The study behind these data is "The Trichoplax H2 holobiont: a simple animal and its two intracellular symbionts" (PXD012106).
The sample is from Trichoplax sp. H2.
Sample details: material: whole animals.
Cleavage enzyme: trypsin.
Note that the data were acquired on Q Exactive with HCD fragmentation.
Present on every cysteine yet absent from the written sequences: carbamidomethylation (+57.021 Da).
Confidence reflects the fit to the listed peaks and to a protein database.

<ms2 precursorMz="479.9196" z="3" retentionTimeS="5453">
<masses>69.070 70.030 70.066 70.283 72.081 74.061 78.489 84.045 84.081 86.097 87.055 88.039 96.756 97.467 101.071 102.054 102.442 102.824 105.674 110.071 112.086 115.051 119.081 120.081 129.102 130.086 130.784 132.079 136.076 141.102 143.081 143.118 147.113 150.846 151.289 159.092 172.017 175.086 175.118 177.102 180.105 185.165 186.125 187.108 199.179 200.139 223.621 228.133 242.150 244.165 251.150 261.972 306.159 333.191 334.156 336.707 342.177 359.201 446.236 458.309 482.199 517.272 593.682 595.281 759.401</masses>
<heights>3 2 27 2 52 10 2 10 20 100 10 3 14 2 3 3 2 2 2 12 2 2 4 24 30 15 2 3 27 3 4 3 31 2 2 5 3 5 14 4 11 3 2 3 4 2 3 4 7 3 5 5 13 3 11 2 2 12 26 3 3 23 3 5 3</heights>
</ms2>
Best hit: TQDHIINVASPSR
Estimated confidence: almost certain, 99%
Modifications: none; Chemical formula: C60H100N20O21; Precursor mass error: -0.2 ppm; Cleavages seen: 6 of 12; Protein match: MAP/microtubule affinity-regulating kinase 3 (TRIADDRAFT_27001, B3S0C9); Protein positions: 384-396; Neutral mass: 1436.737 Da; Order not fixed by the main ion series: T1-H4, I6-V8, P11-S12
Peak labels:
* 175.118 = y1 +R
* 359.201 = y3 +PS
* 180.105 = y3(2+)
* 446.236 = y4 +S
* 223.621 = y4(2+)
* 517.272 = y5 +A
* 482.199 = b4
* 595.281 = b5 +I
* 342.177 = y3-NH3
* 74.061 = a1
* 200.139 = int(IN-CO)
* 228.133 = int(IN)
* 251.150 = int(HI)
* 70.066 = imm. P
* 72.081 = imm. V
* 84.045 = imm. Q-NH3
* 86.097 = imm. L/I
* 87.055 = imm. N
* 88.039 = imm. D
* 101.071 = imm. Q
* 110.071 = imm. H
* 112.086 = imm. R-NH3